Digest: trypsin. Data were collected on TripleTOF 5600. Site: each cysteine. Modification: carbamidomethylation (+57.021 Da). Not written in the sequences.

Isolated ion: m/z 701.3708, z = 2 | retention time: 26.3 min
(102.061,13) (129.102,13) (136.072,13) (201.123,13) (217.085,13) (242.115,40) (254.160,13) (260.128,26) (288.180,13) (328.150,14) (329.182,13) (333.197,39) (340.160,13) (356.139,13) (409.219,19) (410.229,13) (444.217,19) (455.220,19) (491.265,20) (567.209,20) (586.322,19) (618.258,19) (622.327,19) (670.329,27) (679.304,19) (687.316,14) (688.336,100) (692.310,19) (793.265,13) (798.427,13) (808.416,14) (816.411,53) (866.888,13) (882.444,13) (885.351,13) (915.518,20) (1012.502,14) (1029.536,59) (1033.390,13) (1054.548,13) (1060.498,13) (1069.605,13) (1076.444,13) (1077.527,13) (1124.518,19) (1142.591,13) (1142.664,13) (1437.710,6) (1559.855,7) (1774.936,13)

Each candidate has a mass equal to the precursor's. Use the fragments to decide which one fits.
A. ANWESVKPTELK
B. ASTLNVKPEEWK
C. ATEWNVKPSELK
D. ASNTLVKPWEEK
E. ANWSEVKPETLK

ASTLNVKPEEWK, choice B. Matches among the b and y ions: 1 for A, 7 for B, 0 for C, 4 for D and 1 for E.

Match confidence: 0.99
Fragment annotation: 129.102 = y1-H2O, 242.115 = b3-H2O, 260.128 = b3, 329.182 = TLN internal, 333.197 = y2, 444.217 = y3-H2O, 586.322 = b6, 622.327 = y10++, 670.329 = y5-H2O, 688.336 = y5, 798.427 = y6-H2O, 816.411 = y6, 1012.502 = y8-NH3, 1029.536 = y8